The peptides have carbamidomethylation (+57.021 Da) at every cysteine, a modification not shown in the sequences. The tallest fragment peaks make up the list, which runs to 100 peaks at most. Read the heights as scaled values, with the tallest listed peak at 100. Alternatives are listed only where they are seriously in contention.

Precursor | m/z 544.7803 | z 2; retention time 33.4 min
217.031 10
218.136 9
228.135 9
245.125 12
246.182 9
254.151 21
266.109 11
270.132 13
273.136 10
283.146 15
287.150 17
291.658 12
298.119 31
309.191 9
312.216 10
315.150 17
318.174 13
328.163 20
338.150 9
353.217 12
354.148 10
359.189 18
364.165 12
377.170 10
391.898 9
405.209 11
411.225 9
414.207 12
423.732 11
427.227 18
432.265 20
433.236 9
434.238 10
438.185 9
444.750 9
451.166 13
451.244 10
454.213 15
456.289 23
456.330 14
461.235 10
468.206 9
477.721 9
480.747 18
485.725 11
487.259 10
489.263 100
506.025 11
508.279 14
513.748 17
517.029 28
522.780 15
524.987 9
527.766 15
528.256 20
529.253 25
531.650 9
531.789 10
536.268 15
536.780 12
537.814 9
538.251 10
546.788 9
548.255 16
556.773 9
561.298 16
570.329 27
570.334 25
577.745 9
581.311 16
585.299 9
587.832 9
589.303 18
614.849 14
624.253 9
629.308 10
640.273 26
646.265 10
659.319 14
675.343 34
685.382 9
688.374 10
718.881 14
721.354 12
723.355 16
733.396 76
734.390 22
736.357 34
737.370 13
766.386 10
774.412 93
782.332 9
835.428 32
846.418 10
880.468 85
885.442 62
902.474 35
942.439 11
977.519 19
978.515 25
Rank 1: WQVNEWVK
Assignment confidence: firm, 99%
Alternative assignments: none
Chemical formula: C52H73N13O13
Monoisotopic mass: 1087.5451 Da
Precursor error: +0.9 ppm
Matched intensity: 24%
Backbone bonds with an ion: 7 of 7
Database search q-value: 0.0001
Observed mass: 1087.546 Da
Residues whose order the peaks leave open: none
Peak labels: y2 = 246.182, y3 = 432.265, y4 = 561.298, y5 = 675.343, y6 = 774.412, y7 = 902.474, b2 = 315.150, b3 = 414.207, b4 = 528.256, b7 = 942.439, y7-NH3 = 885.442, b2-NH3 = 298.119, b5-NH3 = 640.273, a2 = 287.150, precursor-NH3++ = 536.268

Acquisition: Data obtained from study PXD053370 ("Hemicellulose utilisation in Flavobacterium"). The sample was obtained from Flavobacterium sp. F52. Experimental condition: material: whole cells; medium: minimal A medium with glucose. The enzyme used for digestion was trypsin. Instrument: Orbitrap Fusion.